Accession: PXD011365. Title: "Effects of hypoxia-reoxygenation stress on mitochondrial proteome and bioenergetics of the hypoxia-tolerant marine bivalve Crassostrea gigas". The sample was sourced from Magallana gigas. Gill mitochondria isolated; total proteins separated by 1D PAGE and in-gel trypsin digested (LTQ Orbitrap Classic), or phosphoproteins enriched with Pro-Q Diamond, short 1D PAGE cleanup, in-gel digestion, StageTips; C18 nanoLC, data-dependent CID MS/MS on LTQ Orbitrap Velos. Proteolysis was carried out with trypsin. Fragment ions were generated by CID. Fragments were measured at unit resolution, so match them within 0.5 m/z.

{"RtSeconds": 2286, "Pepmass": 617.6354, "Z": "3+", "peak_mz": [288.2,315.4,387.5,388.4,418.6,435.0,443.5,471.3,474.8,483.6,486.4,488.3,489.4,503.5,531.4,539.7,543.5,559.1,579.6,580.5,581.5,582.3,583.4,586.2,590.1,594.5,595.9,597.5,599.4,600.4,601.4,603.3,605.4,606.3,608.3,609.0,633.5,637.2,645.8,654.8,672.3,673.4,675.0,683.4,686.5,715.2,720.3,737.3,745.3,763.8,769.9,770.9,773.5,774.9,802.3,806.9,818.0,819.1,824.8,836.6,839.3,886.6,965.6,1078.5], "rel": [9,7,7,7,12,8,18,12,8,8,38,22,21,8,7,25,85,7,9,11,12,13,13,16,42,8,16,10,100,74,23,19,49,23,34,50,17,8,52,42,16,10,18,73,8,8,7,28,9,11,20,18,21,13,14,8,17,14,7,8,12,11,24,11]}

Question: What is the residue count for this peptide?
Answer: 16 amino acid residues.

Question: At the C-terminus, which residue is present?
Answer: Arginine, R.

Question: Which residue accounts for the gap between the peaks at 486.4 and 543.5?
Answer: The match is glycine (G): gap 57.1, residue mass 57.0.

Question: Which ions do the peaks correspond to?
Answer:
* 486.4 = y4+
* 543.5 = y5+ +G
* 773.5 = y7+ +TE
* 387.5 = y7++
* 886.6 = y8+ +I
* 737.3 = b6+
* 836.6 = b7+ +V
* 965.6 = b8+ +E
* 483.6 = b8++
* 654.8 = b11++ +ITE
* 683.4 = b12++ +G
* 839.3 = b15++ +PVD
* 435.0 = y8-H2O++
* 605.4 = b5-H2O+
* 581.5 = b10-H2O++
* 672.3 = y12++ or y6+
* 606.3 = b5-H2O+ isotope

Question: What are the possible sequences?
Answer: HLEENNVEITEGPVDR
How sure: 99%

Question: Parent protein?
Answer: Glyoxalase domain-containing protein 5 (A0A8W8NB28), residues 115 to 130 (not unique: other genes encoding it, 1).

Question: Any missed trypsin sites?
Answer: No, none.

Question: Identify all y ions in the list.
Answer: y4, y5, y7 and y8.